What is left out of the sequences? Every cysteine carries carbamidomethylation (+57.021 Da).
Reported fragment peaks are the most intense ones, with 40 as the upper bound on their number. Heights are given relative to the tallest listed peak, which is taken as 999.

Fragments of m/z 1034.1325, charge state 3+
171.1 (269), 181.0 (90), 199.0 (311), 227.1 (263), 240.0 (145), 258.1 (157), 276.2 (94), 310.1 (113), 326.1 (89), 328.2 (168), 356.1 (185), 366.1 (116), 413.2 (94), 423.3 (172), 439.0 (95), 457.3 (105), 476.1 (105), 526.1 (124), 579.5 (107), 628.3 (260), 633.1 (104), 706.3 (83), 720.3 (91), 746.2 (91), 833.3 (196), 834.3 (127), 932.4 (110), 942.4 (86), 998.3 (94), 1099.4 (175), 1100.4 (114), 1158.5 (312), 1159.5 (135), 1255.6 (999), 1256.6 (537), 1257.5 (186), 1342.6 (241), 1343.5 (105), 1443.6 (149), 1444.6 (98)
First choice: TPEEGGYSYDISEKTTSPPEVSGYSYEK
Confidence in the match: confident
Next best: -
Modifications: none; Chemical formula: C136H198N30O53; Theoretical neutral mass: 3099.3721 Da; Error: +1.2 ppm; Bond coverage: 13 of 27; From protein: Microtubule-associated protein 1B (MAP1B, P46821); Organism: Homo sapiens; Observed mass: 3099.376 Da; Order not fixed by the main ion series: T1-P2, E4-D10, I11-T15, P19-E20, G23-Y24, E27-K28
Identified fragments: 171.1 = a2, 181.0 = b2-18, 199.0 = b2, 258.1 = y2-18, 276.2 = y2, 310.1 = b3-18, 328.2 = b3, 439.0 = y3, 526.1 = y4, 628.3 = y11(2+), 706.3 = a7 or y19(3+), 746.2 = y6, 833.3 = y7, 834.3 = y7 iso1, 932.4 = y8, 1099.4 = b10, 1100.4 = b10 iso1, 1158.5 = y10, 1159.5 = y10 iso1, 1255.6 = y11, 1256.6 = y11 iso1, 1342.6 = y12, 1343.5 = y12 iso1, 1443.6 = y13, 1444.6 = y13 iso1

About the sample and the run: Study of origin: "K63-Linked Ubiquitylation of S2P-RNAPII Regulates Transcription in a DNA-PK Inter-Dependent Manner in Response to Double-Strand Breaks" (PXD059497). The sample originates from Homo sapiens. Sample conditions: strain: U2OS; material: cell lysate immunoprecipitate; treatment: untreated control; antibody: control IgG; extract: immunoprecipitation, on-bead digestion. Enzyme used for proteolysis: trypsin. Spectra were recorded on Orbitrap Fusion Lumos using HCD fragmentation. Low-resolution MS/MS; allow 0.5 m/z on fragment masses.